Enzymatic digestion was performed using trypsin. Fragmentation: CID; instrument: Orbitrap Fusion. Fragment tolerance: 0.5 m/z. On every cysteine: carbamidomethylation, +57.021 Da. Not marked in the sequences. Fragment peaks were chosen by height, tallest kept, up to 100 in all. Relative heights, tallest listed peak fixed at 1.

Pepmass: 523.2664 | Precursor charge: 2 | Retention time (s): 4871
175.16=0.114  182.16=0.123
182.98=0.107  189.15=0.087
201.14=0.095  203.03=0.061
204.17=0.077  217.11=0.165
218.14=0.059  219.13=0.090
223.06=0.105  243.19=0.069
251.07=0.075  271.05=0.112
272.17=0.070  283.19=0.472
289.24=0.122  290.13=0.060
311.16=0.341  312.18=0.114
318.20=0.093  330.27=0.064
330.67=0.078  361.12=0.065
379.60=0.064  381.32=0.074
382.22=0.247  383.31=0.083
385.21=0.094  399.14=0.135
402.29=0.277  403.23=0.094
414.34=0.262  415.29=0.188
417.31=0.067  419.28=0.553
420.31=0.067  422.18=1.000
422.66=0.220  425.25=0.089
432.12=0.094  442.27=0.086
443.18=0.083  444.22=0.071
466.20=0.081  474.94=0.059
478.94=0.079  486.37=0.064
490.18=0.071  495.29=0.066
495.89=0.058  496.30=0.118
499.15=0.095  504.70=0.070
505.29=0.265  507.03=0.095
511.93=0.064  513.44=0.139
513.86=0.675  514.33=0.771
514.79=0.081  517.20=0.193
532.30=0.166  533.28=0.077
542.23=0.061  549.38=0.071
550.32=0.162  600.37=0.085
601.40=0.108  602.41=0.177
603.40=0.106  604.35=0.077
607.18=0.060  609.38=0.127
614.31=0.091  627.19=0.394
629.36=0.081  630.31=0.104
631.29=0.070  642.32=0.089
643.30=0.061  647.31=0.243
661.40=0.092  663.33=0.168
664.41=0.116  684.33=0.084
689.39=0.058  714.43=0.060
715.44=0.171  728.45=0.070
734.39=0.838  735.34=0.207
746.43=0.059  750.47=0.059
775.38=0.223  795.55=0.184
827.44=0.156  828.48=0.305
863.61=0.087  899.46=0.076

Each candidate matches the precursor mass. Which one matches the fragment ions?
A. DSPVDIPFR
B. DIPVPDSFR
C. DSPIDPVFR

A, that is, DSPVDIPFR.

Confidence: confident, 99%
Labelled peaks:
| m/z | ion |
|---|---|
| 175.16 | y1 |
| 203.03 | b2 |
| 399.14 | b4 |
| 419.28 | y3 |
| 420.31 | y3 isotope |
| 422.18 | y7++ |
| 514.33 | precursor-H2O++ |
| 532.30 | y4 |
| 533.28 | y4 isotope |
| 627.19 | b6 |
| 647.31 | y5 |
| 728.45 | y6-H2O |
| 746.43 | y6 |